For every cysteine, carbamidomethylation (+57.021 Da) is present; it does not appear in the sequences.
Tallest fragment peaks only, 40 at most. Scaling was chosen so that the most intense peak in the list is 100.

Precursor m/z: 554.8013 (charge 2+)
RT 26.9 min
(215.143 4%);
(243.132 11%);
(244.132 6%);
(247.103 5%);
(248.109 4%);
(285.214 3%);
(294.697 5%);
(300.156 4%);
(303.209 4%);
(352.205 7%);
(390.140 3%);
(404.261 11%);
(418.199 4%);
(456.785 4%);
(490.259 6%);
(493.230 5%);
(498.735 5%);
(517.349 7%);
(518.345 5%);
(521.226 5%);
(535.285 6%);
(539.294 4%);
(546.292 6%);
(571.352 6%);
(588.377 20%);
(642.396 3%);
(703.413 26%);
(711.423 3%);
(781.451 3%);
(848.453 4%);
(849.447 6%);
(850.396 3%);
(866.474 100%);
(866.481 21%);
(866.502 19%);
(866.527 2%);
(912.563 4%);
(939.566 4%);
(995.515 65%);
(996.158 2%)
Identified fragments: 866.474 y7; 995.515 y8; 703.413 y6; 588.377 y5; 243.132 b2; 404.261 y3; 517.349 y4; 352.205 y6^2+; 849.447 y7-NH3; 546.292 precursor-NH3^2+; 571.352 y5-NH3; 294.697 y5^2+; 493.230 a4; 521.226 b4; 300.156 internal DAL; 303.209 y2; 848.453 y7-H2O; 215.143 a2
Leading candidate: IEYDALTKR, very strong
Modifications: none
Molecular formula: C49H81N13O16
Monoisotopic mass: 1107.5924 Da
Matched intensity: 71%
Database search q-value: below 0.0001

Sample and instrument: Species: Flavobacterium johnsoniae. Outer membrane or OMV proteins digested by FASP with trypsin; nanoLC (C18 Aurora 25 cm, 60 min gradient) on timsTOF Pro with DDA-PASEF. Sample conditions: medium: CYE medium. The peptides come from proteins digested with trypsin. MS used: timsTOF Pro.